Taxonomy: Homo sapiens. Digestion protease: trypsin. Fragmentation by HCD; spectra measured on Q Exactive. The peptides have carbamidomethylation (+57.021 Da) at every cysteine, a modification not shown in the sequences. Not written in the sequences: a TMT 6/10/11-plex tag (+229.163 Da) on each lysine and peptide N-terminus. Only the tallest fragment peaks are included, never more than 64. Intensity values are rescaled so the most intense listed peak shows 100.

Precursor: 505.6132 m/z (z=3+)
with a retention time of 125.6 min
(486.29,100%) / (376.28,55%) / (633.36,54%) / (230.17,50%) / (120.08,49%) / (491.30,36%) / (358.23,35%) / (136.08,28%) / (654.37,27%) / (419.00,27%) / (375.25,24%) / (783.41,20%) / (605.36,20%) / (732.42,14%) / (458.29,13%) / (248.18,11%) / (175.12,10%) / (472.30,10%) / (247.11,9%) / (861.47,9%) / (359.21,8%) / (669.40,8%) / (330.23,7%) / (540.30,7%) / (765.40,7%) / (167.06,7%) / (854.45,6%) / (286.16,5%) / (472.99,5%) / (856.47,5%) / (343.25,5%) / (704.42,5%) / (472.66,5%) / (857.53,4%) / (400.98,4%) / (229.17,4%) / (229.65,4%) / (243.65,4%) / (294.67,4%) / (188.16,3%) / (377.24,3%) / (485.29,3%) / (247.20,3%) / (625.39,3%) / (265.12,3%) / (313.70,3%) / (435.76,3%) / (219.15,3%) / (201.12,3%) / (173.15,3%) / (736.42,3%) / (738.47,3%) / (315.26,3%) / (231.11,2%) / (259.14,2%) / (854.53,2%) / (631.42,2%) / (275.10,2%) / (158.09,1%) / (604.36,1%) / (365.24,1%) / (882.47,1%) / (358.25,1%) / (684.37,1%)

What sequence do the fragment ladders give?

At charge 3+, a precursor m/z of 505.6132 gives a neutral mass of 1513.818 Da.

Reading from the C-terminal end, the y series starts at water plus a proton (19.018):
y1 376.28: +357.26 = K(+229.16)
y2 491.30: +115.02 = D
y3 654.37: +163.07 = Y
y4 783.41: +129.04 = E
y5 882.47: +99.06 = V
Remainder from the last y ion to MH+: 632.36 = an unassigned stretch

b series (read from the N-terminus; start 1.007, a proton):
b1 358.23: +357.22 = Q with the terminal +229.16
b2 486.29: +128.06 = Q
b3 633.36: +147.07 = F
b4 732.42: +99.06 = V
b5 861.47: +129.05 = E
End of the b ladder to MH+ - H2O: 635.34 = an unassigned stretch

Spectrum assigned to QQFVEYDK (calc. 1513.818 Da).

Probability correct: 99%
Peak assignments:
m/z 120.08: immonium F
m/z 136.08: immonium Y
m/z 230.17: tag ion
m/z 330.23: a_1+
m/z 358.23: b_1+
m/z 376.28: y_1+
m/z 458.29: a_2+
m/z 486.29: b_2+
m/z 491.30: y_2+
m/z 605.36: a_3+
m/z 633.36: b_3+
m/z 654.37: y_3+
m/z 704.42: a_4+
m/z 732.42: b_4+
m/z 765.40: y_4-H2O+
m/z 783.41: y_4+
m/z 861.47: b_5+
m/z 882.47: y_5+